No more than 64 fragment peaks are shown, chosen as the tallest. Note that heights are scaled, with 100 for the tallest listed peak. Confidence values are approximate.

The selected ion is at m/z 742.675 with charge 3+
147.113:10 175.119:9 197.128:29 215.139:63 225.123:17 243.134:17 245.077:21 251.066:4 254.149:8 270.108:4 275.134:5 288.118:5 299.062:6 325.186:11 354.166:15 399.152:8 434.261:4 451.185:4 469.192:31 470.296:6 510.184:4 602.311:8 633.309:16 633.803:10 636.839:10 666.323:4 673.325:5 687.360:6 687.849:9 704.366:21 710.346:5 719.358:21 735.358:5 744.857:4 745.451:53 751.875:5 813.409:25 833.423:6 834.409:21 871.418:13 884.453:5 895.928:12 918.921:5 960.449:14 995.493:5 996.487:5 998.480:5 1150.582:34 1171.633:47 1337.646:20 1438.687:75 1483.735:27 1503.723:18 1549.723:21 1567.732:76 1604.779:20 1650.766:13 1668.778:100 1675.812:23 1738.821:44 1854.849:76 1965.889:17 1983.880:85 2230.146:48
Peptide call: ELEDATETADAM(ox)N(deam)REVSSLK - 0.35; alternatively ELEDATETADAM(ox)NREVSSLK selected as M+1 - 0.10
The 1 Da shift has two readings: isotope or deamidation.
Observed mass: 2225.003 Da
Ions assigned under the best match: 147.113 y1, 434.261 y4, 633.803 y11^2, 1337.646 y12, 1438.687 y13, 1567.732 y14, 1668.778 y15, 1854.849 y17, 1983.880 y18, 243.134 b2, 1503.723 y14-CH4SO, 1549.723 y14-H2O, 1604.779 y15-CH4SO, 1650.766 y15-H2O, 1675.812 y16-CH4SO, 918.921 y17-H2O^2, 1965.889 y18-H2O, 225.123 b2-H2O, 354.166 b3-H2O, 469.192 b4-H2O, 215.139 a2, 245.077 internal-ED, 270.108 internal-DAT-H2O, 288.118 internal-DAT

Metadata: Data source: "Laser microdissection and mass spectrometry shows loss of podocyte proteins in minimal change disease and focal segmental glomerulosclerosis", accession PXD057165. Material from Homo sapiens was analysed. Observational proteomic study comparing podocyte proteins in laser-microdissected glomeruli from kidney biopsies of adults with minimal change disease and primary focal segmental glomerulosclerosis against membranous nephropathy (proteinuric control) and time-zero kidney transplant biopsies (nonproteinuric control). Each case was processed and analysed separately by label-free LC-MS/MS. Sample conditions: material: kidney glomeruli (laser-microdissected, FFPE biopsy); clinical group: primary focal segmental glomerulosclerosis. Enzymatic digestion was performed using trypsin. Acquired on Q Exactive.